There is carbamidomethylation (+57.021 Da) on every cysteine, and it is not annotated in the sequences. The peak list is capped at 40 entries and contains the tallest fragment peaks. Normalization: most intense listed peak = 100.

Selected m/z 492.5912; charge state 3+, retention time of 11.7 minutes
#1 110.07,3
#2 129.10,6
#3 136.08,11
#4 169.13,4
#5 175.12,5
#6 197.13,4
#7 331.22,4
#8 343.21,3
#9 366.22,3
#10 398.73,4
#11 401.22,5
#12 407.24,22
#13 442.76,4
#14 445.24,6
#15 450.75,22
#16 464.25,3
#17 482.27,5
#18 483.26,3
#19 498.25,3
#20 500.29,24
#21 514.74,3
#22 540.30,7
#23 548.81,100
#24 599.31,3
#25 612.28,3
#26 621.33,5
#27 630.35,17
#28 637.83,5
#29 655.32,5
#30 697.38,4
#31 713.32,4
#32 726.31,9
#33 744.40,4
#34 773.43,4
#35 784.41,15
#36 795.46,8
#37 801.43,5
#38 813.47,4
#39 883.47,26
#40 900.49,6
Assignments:
136.08 immonium Y
169.13 PV-CO internal
175.12 y1
197.13 PV internal
343.21 y3
366.22 y10(3+)
401.22 y7(2+)
450.75 y8(2+)
500.29 y9(2+)
540.30 y10-NH3(2+)
548.81 y10(2+)
630.35 y11(2+)
697.38 y6-NH3
784.41 y7-NH3
801.43 y7
883.47 y8-NH3
900.49 y8
Putative IDs:
1. DTYPVVSSQRPAR (0.99)
Modified residues: none
Chemical formula: C63H102N20O21
Share of listed intensity explained: 69%
Bonds covered: 7 of 12
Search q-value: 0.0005

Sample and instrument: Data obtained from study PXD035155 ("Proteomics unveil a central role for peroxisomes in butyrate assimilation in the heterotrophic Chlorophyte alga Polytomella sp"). Organism of origin: Polytomella sp. SAG 198.80. Conditions of this sample: strain: SAG 198.80; material: cells; medium: HAP medium with acetate (1 gC/L); time: exponential growth phase. Digestion was done with trypsin. The spectra were recorded on Q Exactive HF.